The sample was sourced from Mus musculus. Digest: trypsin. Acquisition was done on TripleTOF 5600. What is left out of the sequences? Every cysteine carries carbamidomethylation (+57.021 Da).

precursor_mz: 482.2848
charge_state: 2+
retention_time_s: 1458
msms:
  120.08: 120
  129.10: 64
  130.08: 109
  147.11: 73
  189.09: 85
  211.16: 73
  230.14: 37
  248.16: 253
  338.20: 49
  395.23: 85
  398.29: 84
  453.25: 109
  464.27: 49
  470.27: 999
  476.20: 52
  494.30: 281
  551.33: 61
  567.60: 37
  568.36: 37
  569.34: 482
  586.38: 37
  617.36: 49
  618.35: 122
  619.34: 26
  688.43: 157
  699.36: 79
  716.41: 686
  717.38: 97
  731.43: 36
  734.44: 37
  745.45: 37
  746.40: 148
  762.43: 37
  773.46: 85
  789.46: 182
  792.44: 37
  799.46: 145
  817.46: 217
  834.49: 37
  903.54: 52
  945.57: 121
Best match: RVVDVFTK 95%
PTMs: none; Chemical formula: C44H74N12O12; Monoisotopic mass: 962.5549 Da; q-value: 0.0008; Organism: Mus musculus; Precursor neutral mass: 962.555 Da
Identified fragments: 147.11 = y1 +K, 248.16 = y2 +T, 395.23 = y3 +F, 494.30 = y4 +V, 470.27 = b4, 569.34 = b5 +V, 716.41 = b6 +F, 817.46 = b7 +T, 129.10 = y1-H2O, 130.08 = y1-NH3, 789.46 = y7-H2O, 453.25 = b4-NH3, 551.33 = b5-H2O, 799.46 = b7-H2O, 120.08 = imm F